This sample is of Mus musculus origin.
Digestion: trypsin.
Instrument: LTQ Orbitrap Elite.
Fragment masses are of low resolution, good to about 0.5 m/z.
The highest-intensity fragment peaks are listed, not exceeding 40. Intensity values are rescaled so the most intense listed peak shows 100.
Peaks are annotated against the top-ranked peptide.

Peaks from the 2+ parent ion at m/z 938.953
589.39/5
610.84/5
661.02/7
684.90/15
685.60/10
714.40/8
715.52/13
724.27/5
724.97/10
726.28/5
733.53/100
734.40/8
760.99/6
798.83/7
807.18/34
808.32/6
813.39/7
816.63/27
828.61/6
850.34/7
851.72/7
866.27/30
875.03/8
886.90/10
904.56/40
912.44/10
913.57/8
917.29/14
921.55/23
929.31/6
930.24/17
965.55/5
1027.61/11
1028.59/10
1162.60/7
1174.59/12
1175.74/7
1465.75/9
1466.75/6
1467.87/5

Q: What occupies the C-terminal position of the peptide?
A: Lysine, i.e. K.

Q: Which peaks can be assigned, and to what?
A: 589.39 y6, 684.90 y12 2+, 726.28 y7, 733.53 y13 2+, 807.18 y14 2+, 813.39 y8, 816.63 b14 2+, 850.34 b6, 866.27 b15 2+, 912.44 y9, 930.24 p-H2O 2+, 965.55 b7, 1027.61 y10, 1174.59 y11, 1175.74 y11 isotope, 1465.75 y13, 1466.75 y13 isotope

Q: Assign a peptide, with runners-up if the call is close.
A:
#1 TYFPH[+57.0215]FDVSHGSAQVK: probable

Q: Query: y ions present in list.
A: y6, y7, y8, y9, y10, y11, y12, y13 and y14.

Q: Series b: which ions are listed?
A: b6, b7, b14 and b15.